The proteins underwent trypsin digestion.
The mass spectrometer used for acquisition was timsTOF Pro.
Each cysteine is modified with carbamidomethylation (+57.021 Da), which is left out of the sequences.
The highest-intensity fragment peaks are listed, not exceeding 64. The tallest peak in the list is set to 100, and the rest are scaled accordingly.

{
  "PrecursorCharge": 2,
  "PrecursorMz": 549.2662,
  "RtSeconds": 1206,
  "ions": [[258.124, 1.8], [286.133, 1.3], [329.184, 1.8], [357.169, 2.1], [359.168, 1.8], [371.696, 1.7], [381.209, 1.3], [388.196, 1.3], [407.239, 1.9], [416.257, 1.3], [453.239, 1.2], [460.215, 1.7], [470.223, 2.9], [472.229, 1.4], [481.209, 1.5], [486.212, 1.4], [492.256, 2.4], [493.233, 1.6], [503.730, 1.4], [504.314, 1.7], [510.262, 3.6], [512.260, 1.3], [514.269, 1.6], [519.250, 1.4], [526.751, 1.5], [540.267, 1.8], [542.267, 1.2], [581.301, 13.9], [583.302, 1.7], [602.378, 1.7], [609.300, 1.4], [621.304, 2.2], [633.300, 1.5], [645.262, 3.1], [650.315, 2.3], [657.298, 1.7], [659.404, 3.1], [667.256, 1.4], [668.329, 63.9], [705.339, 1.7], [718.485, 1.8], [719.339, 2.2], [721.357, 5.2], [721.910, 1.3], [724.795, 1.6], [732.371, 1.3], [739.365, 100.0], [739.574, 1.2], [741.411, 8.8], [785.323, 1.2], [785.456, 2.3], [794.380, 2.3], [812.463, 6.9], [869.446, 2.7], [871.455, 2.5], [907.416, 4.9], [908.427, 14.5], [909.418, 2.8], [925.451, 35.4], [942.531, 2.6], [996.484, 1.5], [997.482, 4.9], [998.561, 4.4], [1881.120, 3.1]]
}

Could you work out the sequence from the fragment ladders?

The precursor sits at m/z 549.2662 with charge 2+, so the neutral mass is 1096.518 Da.

y fragments, read from the C-terminus, starting with one water and one proton (19.018):
y ion 510.262: +491.244 = unidentified residues
y ion 581.301: +71.039 = A
y ion 668.329: +87.028 = S
y ion 739.365: +71.036 = A
y ion 925.451: +186.086 = W
y ion 996.484: +71.033 = A
Subtracting the last y ion from MH+: 101.04 = T

Sequence with mass gaps: TAWASA<491.244>.

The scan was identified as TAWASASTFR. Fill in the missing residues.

491.244 = STFR (calculated 491.249)
Total: 1096.530 Da calculated, 1096.518 Da from the precursor.

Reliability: 0.99
Peak annotations: y4 (510.262) | y5 (581.301) | y6 (668.329) | y7 (739.365) | y8 (925.451) | y9 (996.484) | b3 (359.168) | y4-H2O (492.256) | y4-NH3 (493.233) | y6-H2O (650.315) | y7-H2O (721.357) | y8-NH3 (908.427) | b7-H2O (657.298) | precursor-H2O++ (540.267)